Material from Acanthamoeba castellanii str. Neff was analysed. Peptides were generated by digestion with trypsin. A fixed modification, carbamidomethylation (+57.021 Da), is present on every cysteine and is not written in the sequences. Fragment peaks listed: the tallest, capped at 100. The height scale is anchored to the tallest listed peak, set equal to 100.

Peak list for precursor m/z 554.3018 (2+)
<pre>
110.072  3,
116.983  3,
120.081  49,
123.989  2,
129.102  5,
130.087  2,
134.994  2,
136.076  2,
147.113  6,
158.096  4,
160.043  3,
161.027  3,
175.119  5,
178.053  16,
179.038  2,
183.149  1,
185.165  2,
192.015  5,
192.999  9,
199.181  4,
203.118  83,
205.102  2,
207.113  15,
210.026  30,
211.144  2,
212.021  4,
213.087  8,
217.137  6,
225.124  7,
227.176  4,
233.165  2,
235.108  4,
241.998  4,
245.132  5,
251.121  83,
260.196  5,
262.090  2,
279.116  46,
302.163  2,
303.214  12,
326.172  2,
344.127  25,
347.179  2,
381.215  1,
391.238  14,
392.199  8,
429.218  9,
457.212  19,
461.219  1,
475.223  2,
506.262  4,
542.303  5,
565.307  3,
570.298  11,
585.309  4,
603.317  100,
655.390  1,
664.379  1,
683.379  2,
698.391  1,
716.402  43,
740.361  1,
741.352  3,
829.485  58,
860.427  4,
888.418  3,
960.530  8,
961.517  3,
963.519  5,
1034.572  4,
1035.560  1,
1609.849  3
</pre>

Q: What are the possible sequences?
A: {"FMILPDMLK": "99%"}

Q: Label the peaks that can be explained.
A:
y5	603.317
a2	251.121
y7	829.485
immonium F	120.081
b2	279.116
y6	716.402
PDM internal	344.127
LPDM internal	457.212
y3	391.238
b3	392.199
PD internal	213.087
y8	960.530
y1	147.113
MI-CO internal	217.137
y1-H2O	129.102
MI internal	245.132
y2	260.196
y4	506.262
y5-H2O	585.309
IL-CO internal	199.181
IL internal	227.176
y1-NH3	130.087
LPD internal	326.172
y5++	302.163
LP internal	211.144
y6-H2O	698.391
LP-CO internal	183.149